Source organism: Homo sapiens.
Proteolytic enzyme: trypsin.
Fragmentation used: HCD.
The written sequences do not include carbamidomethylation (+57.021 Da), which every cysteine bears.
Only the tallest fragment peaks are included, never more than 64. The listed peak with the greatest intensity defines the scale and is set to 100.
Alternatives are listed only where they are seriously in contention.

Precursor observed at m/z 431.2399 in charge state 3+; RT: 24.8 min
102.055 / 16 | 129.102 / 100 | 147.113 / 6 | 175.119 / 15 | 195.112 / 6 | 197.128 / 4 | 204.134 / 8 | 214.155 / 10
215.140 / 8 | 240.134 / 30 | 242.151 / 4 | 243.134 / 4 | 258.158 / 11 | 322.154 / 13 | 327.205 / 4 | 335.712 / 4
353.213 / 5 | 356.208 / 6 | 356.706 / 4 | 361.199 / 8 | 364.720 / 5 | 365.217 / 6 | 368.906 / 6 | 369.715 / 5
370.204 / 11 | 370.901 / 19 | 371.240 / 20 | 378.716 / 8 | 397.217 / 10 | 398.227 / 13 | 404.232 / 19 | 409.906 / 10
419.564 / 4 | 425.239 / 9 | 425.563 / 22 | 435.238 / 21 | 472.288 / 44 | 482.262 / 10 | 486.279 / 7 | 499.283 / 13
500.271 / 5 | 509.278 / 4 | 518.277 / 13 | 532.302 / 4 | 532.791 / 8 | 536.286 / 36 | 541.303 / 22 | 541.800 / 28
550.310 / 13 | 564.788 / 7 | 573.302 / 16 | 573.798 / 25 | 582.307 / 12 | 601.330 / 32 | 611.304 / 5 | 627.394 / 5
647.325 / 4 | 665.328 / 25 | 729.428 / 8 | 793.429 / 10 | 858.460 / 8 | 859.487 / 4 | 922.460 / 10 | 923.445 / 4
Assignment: KQLEKETLM(+15.99)R (99%)
Chemical formula: C54H98N16O18S
Error: +1.0 ppm
Explained intensity: 60%
Bond coverage: 9 of 9
Measured neutral mass: 1290.698 Da
Residues whose order the peaks leave open: none
Peak assignments:
m/z 102.055: E immonium
m/z 175.119: y1+
m/z 240.134: b2-NH3+
m/z 258.158: y2-CH4SO+
m/z 322.154: y2+
m/z 353.213: b3-NH3+
m/z 365.217: y6-CH4SO++
m/z 369.715: b6-H2O++
m/z 370.204: b6-NH3++
m/z 371.240: y3-CH4SO+
m/z 378.716: b6++
m/z 397.217: y6++
m/z 409.906: parent-CH4SO+++
m/z 425.239: parent-H2O+++
m/z 425.563: parent-NH3+++
m/z 435.238: y3+
m/z 472.288: y4-CH4SO+
m/z 482.262: b4-NH3+
m/z 486.279: y8-CH4SO++
m/z 499.283: b4+
m/z 500.271: internal LEKE
m/z 509.278: y8-H2O++
m/z 518.277: y8++
m/z 536.286: y4+
m/z 550.310: y9-CH4SO++
m/z 573.302: y9-H2O++
m/z 573.798: y9-NH3++
m/z 582.307: y9++
m/z 601.330: y5-CH4SO+
m/z 647.325: y5-H2O+
m/z 665.328: y5+
m/z 729.428: y6-CH4SO+
m/z 793.429: y6+
m/z 922.460: y7+